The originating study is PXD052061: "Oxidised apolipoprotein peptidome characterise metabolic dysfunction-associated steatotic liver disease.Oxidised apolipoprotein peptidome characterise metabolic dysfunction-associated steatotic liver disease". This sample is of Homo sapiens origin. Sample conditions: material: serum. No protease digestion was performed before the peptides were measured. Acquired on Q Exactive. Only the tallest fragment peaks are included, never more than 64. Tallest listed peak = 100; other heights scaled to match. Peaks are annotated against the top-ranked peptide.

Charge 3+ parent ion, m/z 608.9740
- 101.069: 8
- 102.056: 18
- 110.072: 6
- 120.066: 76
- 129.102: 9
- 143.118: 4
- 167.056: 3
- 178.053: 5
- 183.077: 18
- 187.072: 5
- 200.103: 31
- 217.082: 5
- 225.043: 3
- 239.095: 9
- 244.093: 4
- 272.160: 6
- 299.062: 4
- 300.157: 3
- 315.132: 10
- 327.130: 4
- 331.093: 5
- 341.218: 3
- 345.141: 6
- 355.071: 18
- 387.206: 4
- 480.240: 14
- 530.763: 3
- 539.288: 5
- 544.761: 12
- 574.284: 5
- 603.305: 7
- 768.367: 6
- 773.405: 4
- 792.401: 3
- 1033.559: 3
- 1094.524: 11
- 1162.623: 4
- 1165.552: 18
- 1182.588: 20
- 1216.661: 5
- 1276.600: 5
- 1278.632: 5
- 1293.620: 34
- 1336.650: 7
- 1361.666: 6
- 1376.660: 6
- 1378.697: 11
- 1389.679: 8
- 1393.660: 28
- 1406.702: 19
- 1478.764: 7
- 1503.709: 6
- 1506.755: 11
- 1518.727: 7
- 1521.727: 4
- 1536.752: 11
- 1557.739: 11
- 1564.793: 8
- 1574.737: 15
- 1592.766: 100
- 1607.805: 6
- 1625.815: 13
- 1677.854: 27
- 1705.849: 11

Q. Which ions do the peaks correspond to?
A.
mz,ion
120.066,y1 +T
1625.815,y14
200.103,b2 +AQ
315.132,b3 +D
1165.552,b10
1293.620,b11 +Q
1406.702,b12 +L
1592.766,b14 +EG
1705.849,b15 +L
102.056,y1-H2O
272.160,y3-H2O
1607.805,y14-H2O
183.077,b2-NH3
574.284,b10-H2O 2+
1276.600,b11-NH3
1389.679,b12-NH3
1518.727,b13-NH3
1677.854,a15
603.305,parent-NH3 3+
187.072,internal EG
217.082,internal DT
244.093,internal QD
300.157,internal LEG
327.130,internal QDT-H2O
345.141,internal QDT
101.069,imm Q
110.072,imm H

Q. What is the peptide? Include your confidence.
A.
#1 AQDTQEKLNHQLEGLT (secure)

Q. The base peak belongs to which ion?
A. m/z 1592.766 = b14; the first 14 residues (AQDTQEKLNHQLEG), charge 1+.

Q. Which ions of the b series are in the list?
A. b2, b3, b10, b11, b12, b14 and b15.

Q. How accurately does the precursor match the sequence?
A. m/z calculated: 608.9744. Resulting error: -0.6 ppm.

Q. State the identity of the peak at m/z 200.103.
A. The signal at m/z 200.103 is annotated b2: the first 2 residues (AQ), charge 1+.